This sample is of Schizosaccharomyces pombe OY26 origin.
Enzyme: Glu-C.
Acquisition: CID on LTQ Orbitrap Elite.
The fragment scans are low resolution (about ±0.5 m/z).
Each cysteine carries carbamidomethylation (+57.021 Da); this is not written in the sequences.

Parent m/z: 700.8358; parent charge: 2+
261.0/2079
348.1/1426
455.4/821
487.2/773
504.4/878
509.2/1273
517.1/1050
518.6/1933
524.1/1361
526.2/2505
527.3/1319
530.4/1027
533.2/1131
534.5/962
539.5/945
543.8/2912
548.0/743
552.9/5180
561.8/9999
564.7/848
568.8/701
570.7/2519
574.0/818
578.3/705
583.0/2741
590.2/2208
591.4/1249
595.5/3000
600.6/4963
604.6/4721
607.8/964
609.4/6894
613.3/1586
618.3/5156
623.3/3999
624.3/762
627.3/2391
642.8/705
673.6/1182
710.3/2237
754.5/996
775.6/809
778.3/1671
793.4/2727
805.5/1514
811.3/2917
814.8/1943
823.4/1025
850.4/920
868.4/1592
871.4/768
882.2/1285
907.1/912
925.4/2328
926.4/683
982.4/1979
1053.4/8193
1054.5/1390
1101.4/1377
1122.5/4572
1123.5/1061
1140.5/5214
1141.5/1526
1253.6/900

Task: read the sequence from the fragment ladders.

A neutral mass of 1399.657 Da follows from the precursor at m/z 700.8358 with charge 2+.

Start at 19.018 (water plus a proton) and follow the y series from the C-terminus:
y2 261.0: +242.0 = a gap that could be E + L/I, or K/Q + N
y3 348.1: +87.1 = S
y 533.2: +185.1 = a gap that could be A + N, or G + K/Q
y 590.2: +57.0 = G
y 778.3: +188.1 = a gap that could be G + M, or S + T
y 1101.4: +323.1 = a gap that could be C(+57.02) + Y, or H + W
How far from the last y ion to MH+? 299.3 = a gap that could be L/I + W

The b series is read from the N-terminus and starts from a proton (1.007):
b 524.1: +523.1 = residues left unassigned
b 623.3: +99.2 = V
b 710.3: +87.0 = S
b 811.3: +101.0 = T
b 868.4: +57.1 = G
b 925.4: +57.0 = G
b 982.4: +57.0 = G
b 1053.4: +71.0 = A
b 1140.5: +87.1 = S
b 1253.6: +113.1 = L/I
MH+ less water exceeds the last b ion by 129.1, corresponding to E

Between the cleavages of b 524.1 and y 1101.4, by the precursor mass: 223.8 = a gap that could be H + S

The steps fix [299.3][223.8]VSTGGGASLE, where a mass stands for residues that they leave open. Any L could be I.

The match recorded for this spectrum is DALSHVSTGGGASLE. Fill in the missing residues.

The gap of 299.3 is DAL, calculated 299.148.
The gap of 223.8 is SH, calculated 224.091.
Calculated mass 1399.658 Da; observed 1399.657 Da.

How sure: 99%
Peak assignments: y(2) at 261.0; y(3) at 348.1; y(6) at 533.2; y(7) at 590.2; y(9) at 778.3; y(12) at 1101.4; y(13)++ at 607.8; b(5) at 524.1; b(6) at 623.3; b(7) at 710.3; b(8) at 811.3; b(9) at 868.4; b(10) at 925.4; b(11) at 982.4; b(12) at 1053.4; b(13) at 1140.5; b(13)++ at 570.7; b(14) at 1253.6; b(14)++ at 627.3; b(8)-H2O at 793.4; b(9)-H2O at 850.4; b(13)-H2O at 1122.5; b(6) 13C at 624.3; b(10) 13C at 926.4; b(12) 13C at 1054.5; b(13)-H2O 13C at 1123.5; b(13) 13C at 1141.5